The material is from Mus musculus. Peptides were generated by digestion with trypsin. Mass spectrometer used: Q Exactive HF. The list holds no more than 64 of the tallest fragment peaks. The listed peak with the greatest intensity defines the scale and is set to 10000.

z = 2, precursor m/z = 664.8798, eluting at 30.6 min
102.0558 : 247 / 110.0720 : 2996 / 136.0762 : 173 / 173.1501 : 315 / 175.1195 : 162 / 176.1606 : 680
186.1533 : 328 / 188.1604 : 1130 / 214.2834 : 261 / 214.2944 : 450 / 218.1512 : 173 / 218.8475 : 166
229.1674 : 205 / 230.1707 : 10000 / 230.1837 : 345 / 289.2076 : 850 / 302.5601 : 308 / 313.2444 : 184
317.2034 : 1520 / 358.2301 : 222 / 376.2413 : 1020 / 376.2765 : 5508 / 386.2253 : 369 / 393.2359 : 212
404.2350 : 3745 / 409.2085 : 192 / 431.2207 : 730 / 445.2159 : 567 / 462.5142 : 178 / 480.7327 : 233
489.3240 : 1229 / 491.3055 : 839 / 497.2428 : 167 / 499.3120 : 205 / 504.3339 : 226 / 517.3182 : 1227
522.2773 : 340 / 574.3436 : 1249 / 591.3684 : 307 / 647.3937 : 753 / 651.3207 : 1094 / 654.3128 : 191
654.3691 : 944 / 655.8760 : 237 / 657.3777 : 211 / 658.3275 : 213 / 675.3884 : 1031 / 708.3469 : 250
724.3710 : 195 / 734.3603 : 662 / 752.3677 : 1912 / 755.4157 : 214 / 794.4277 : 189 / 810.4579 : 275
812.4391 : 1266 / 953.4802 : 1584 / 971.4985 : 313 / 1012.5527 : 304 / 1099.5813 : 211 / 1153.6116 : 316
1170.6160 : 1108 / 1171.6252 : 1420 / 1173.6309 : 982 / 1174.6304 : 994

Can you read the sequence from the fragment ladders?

Precursor record: m/z 664.8798 | charge 2+ | neutral mass 1327.745 Da.

y ladder as read from the C-terminus, with water plus a proton (19.018) as the base:
y1 376.2765: +357.2587 = K(+229.16)
y2 491.3055: +115.0290 = D
y3 654.3691: +163.0636 = Y
y4 755.4157: +101.0466 = T
y5 812.4391: +57.0234 = G
y7 1012.5527: +200.1136 = possibly L/I + S, or T + V
MH+ - last y ion: 316.20 = S with the terminal +229.16

Starting from a proton (1.007), the b series reads from the N-terminus:
b1 317.2034: +316.1961 = S with the terminal +229.16
b2 404.2350: +87.0316 = S
b3 517.3182: +113.0832 = L/I
b4 574.3436: +57.0254 = G
b5 675.3884: +101.0448 = T
b7 953.4802: +278.0918 = possibly D + Y, or F + M, or M + M(+15.99)
Taking water and the last b ion from MH+ leaves 357.26 = K(+229.16)

The peptide matched here is (tmt)-SSIGTYDK(tmt); its mass is calculated as 1327.739 Da. Telling L from I takes more than these masses.

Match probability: 0.99
Assigned peaks: {"tag ion": 230.1707, "y1": 376.2765, "b2": 404.2350, "b7": 953.4802, "b1": 317.2034, "y5": 812.4391, "b4": 574.3436, "a3": 489.3240, "b3": 517.3182, "b5": 675.3884, "a2": 376.2413, "y3": 654.3691, "a1": 289.2076, "y2": 491.3055, "a5": 647.3937, "b2-H2O": 386.2253, "y7": 1012.5527, "p-H2O²⁺": 655.8760, "y4": 755.4157, "b5-H2O": 657.3777, "b3-H2O": 499.3120, "y5-H2O": 794.4277, "Imm-Y": 136.0762}